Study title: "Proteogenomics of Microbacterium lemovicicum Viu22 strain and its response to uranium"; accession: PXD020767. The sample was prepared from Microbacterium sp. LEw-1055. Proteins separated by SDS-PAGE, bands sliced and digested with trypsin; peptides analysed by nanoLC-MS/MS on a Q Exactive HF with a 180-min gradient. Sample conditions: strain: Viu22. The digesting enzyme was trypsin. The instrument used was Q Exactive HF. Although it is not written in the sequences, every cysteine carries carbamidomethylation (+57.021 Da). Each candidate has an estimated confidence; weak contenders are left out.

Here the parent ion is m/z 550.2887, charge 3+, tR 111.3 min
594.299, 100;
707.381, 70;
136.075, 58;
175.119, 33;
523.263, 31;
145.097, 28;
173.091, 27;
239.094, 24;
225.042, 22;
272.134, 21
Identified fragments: 175.119 is y1 +R, 523.263 is y4 +AYN, 594.299 is y5 +A, 707.381 is y6 +L, 173.091 is b2 +TA, 272.134 is y2-NH3, 145.097 is a2, 136.075 is immonium Y
Interpretation: TAEEIADVLLAAYNR (high)
Formula: C72H117N19O25; Theoretical neutral mass: 1647.8468 Da; Precursor error: -1.5 ppm; Matched intensity: 89%; Backbone bonds with an ion: 5 of 14; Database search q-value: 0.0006; Precursor neutral mass: 1647.844 Da; Stretches of unproven order: T1-A2, E3-L9, A12-N14